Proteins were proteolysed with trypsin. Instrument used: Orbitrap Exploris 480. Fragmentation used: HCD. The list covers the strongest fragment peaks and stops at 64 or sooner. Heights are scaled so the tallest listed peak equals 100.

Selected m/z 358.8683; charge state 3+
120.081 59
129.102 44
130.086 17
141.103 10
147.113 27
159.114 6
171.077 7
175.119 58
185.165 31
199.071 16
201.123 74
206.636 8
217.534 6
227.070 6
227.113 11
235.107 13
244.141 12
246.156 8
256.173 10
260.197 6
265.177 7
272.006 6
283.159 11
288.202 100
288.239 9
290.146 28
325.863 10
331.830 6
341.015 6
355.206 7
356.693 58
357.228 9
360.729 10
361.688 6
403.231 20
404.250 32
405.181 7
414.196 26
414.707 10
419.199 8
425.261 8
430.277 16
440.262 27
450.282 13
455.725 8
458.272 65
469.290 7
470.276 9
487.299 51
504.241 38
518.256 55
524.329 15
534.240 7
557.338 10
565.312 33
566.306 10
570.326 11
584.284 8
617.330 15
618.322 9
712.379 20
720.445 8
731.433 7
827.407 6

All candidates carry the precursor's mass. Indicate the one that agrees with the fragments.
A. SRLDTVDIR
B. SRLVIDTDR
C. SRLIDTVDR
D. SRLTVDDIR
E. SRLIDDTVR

Answer: D

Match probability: 0.99
Assignments: y1 = 175.119 | b2-NH3 = 227.113 | b2 = 244.141 | y2 = 288.202 | b3 = 357.228 | y3 = 403.231 | a4 = 430.277 | b4-H2O = 440.262 | b4 = 458.272 | y4 = 518.256 | b5 = 557.338 | y5 = 617.330